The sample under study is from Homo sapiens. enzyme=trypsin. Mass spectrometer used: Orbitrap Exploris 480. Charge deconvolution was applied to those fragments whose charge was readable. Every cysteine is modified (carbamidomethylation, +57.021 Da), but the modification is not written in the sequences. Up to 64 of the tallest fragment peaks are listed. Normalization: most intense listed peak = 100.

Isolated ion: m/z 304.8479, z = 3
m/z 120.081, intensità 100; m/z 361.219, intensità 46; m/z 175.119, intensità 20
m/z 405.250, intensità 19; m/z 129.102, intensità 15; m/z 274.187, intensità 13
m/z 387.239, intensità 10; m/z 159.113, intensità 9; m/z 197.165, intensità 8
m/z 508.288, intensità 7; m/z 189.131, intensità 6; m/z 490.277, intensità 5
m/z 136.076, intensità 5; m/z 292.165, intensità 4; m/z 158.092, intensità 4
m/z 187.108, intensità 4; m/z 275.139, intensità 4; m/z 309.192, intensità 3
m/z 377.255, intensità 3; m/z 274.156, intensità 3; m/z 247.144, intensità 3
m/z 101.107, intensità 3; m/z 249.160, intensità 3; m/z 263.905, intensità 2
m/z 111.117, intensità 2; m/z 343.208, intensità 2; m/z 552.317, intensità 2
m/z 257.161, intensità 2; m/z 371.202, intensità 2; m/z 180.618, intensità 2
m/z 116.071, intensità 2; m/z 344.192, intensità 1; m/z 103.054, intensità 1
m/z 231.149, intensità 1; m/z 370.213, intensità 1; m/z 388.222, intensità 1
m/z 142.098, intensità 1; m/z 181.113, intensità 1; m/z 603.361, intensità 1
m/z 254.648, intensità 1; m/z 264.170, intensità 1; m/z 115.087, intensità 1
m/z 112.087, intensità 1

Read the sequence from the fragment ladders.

A neutral mass of 911.522 Da follows from the precursor at m/z 304.8479 with charge 3+.

y ladder, starting at 19.018 for water plus a proton, read from the C-terminus:
y1 175.119: +156.101 = R
y2 274.187: +99.068 = V
y3 361.219: +87.032 = S
y4 508.288: +147.069 = F
Delta (MH+ - last y): 404.24 = an unread stretch

b ions: N-terminus first, starting mass one proton (1.007):
b2 292.165: +291.158 = a gap that could be K + Y
b3 405.250: +113.085 = L/I
b4 552.317: +147.067 = F
Whole peptide (MH+, less water) minus the last b ion: 342.20 = an unread stretch

What the steps support is [gap 291.158]LFSVR; they leave the rest open. Each L may be isoleucine.

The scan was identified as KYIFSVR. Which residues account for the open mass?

291.158 Da is KY, whose residues add up to 291.158.
Peptide mass: 911.523 Da (calculated).

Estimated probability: 99%
Peak assignments: 101.107 = a1 | 112.087 = immonium R-NH3 | 120.081 = immonium F | 136.076 = immonium Y | 158.092 = y1-NH3 | 159.113 = int SV-CO | 175.119 = y1 | 181.113 = y3 2+ | 187.108 = int SV | 254.648 = y4 2+ | 257.161 = y2-NH3 | 264.170 = a2 | 274.156 = b2-H2O | 274.187 = y2 | 275.139 = b2-NH3 | 292.165 = b2 | 343.208 = y3-H2O | 344.192 = y3-NH3 | 361.219 = y3 | 377.255 = a3 | 387.239 = b3-H2O | 388.222 = b3-NH3 | 405.250 = b3 | 490.277 = y4-H2O | 508.288 = y4 | 552.317 = b4 | 603.361 = y5-H2O